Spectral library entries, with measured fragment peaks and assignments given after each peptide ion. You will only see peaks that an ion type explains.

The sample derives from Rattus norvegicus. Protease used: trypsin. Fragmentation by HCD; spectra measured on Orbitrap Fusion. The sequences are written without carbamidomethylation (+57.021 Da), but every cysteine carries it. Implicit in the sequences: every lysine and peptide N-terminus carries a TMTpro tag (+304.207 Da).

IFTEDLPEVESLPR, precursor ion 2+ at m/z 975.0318
120.081 4 imm(F)
158.092 5 y(1)-17
175.119 11 y(1)
199.108 5 internal PE-28
227.103 20 internal PE
229.118 3 internal DL
254.161 2 y(2)-18
255.145 25 y(2)-17
272.171 20 y(2)
280.166 3 internal SLP-18
298.176 3 internal SLP
305.214 33 tag ion
326.171 13 internal DLP
346.124 3 internal TED
368.229 3 y(3)-17
385.256 6 y(3)
390.303 45 a(1)
418.298 63 b(1)
454.277 4 y(4)-18
455.213 13 internal EDLP
472.288 49 y(4)
493.193 5 internal FTED
537.371 3 a(2)
542.245 4 internal PEVES
565.367 16 b(2)
601.330 5 y(5)
648.403 2 b(3)-18
655.329 3 internal PEVESL
666.414 6 b(3)
700.398 29 y(6)
795.457 5 b(4)
910.484 38 b(5)
926.494 26 y(8)
1021.568 8 y(9)-18
1023.568 23 b(6)
1039.577 100 y(9)
1154.605 13 y(10)
1249.663 3 b(8)
1283.646 4 y(11)
1384.692 8 y(12)
1531.763 19 y(13)
Match probability: 99%

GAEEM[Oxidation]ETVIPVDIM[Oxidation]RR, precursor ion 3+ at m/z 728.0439
175.119 76 y(1)
264.174 57 y(4)-64^2
296.173 21 y(4)^2
305.214 11 tag ion
312.155 23 internal PVD
362.236 14 b(1)
433.273 39 b(2)
527.341 44 y(4)-64
534.321 9 a(3)
562.315 72 b(3)
663.363 14 a(4)
691.358 100 b(4)
706.710 10 precursor-64^3
774.395 31 b(5)-64
838.394 18 b(5)
838.489 49 y(7)-64
885.460 10 y(7)-17
902.486 9 y(7)
903.439 24 b(6)-64
967.436 8 b(6)
1004.485 24 b(7)-64
1050.473 11 b(7)-18
1068.484 9 b(7)
1103.553 12 b(8)-64
Match probability: 99%

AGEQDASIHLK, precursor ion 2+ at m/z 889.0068
223.155 4 internal IH-28
251.150 9 internal IH
305.214 33 tag ion
338.182 4 internal SIH
348.256 21 a(1)
376.251 42 b(1)
409.219 7 internal ASIH
433.272 12 b(2)
451.320 100 y(1)
534.320 7 a(3)
562.315 25 b(3)
564.404 67 y(2)
690.375 14 b(4)
701.463 79 y(3)
805.401 55 b(5)
814.546 10 y(4)
876.438 25 b(6)
883.565 4 y(5)-18
901.577 10 y(5)
935.472 8 a(7)
945.458 27 b(7)-18
963.470 46 b(7)
972.616 26 y(6)
1048.557 4 a(8)
1058.544 25 b(8)-18
1076.553 20 b(8)
1087.640 5 y(7)
1185.614 6 a(9)
1213.612 23 b(9)
1326.692 6 b(10)
1401.758 7 y(10)
Match probability: 99%

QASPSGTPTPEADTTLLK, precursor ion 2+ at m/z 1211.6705
199.108 5 internal TP
227.103 12 internal PE
298.140 8 internal PEA
305.214 25 tag ion
405.278 24 a(1)
413.167 21 internal PEAD
425.203 4 internal PTPE
433.273 100 b(1)
451.320 92 y(1)
476.315 10 a(2)
504.310 55 b(2)
514.216 5 internal PEADT
541.263 3 internal PSGTPT
563.348 24 a(3)
564.404 40 y(2)
573.332 15 b(3)-18
591.342 73 b(3)
611.267 7 internal PTPEAD
615.263 4 internal PEADTT
677.489 25 y(3)
775.426 12 b(5)
778.535 12 y(4)
832.449 20 b(6)
861.573 4 y(5)-18
879.584 18 y(5)
905.501 10 a(7)
915.483 12 b(7)-18
933.497 33 b(7)
994.609 5 y(6)
1065.646 9 y(7)
1131.596 13 b(9)
1291.741 17 y(9)
1489.835 8 y(11)
Match probability: 99%

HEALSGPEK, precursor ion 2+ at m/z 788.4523
305.214 77 tag ion
414.278 69 a(1)
442.273 96 b(1)
451.320 79 y(1)
543.321 13 a(2)
571.316 100 b(2)
580.362 8 y(2)
614.358 11 a(3)
642.353 100 b(3)
677.416 42 y(3)
727.440 15 a(4)
734.436 65 y(4)
755.436 64 b(4)
803.458 9 y(5)-18
821.468 55 y(5)
824.459 33 b(5)-18
842.469 22 b(5)
881.481 13 b(6)-18
899.490 11 b(6)
934.552 25 y(6)
1005.588 16 y(7)
1116.622 10 y(8)-18
1125.583 8 b(8)
1134.630 18 y(8)
Match probability: 99%